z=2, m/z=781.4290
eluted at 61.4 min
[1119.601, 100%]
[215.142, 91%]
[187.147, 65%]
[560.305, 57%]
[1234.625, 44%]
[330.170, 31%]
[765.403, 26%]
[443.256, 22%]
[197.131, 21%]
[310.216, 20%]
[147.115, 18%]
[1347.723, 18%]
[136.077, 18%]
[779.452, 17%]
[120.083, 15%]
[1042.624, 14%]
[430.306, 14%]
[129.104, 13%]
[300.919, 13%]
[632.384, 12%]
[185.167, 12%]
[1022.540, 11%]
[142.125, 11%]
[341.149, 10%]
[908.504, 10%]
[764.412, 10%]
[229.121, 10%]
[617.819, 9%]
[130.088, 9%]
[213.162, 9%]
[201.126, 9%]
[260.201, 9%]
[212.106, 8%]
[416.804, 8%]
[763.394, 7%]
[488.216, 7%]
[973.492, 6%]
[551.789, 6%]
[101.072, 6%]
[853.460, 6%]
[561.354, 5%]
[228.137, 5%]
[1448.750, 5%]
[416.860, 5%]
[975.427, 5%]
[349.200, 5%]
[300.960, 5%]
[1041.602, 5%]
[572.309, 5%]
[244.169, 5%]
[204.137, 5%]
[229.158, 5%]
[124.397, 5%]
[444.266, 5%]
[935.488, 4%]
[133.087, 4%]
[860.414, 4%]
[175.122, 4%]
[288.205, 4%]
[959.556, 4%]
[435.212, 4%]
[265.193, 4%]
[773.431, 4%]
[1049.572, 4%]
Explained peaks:
147.115	y1 +K
260.201	y2 +I
430.306	y4 +GL
561.354	y5 +M
632.384	y6 +A
779.452	y7 +F
908.504	y8 +E
1022.540	y9 +N
1119.601	y10 +P
560.305	y10++
1234.625	y11 +D
617.819	y11++
1347.723	y12 +I
1448.750	y13 +T
215.142	b2 +IT
443.256	b4 +ID
129.104	y1-H2O
130.088	y1-NH3
551.789	y10-NH3++
197.131	b2-H2O
310.216	b3-H2O
187.147	a2
201.126	int. ID-CO
212.106	int. PN
229.121	int. ID
330.170	int. TID
341.149	int. PNE
120.083	imm F
Top candidate: ITIDPNEFAMGLIK
Reliability: confident, 99%
Modified residues: none | Formula: C71H116N16O21S | Cleavages seen: 12 of 13 | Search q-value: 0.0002 | Order not fixed by the main ion series: G11-L12

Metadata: Sample details: material: bacterial cells; medium: meat simulation medium; time: exponential growth phase. Digest: trypsin. Recorded with HCD fragmentation (instrument: Q Exactive HF-X).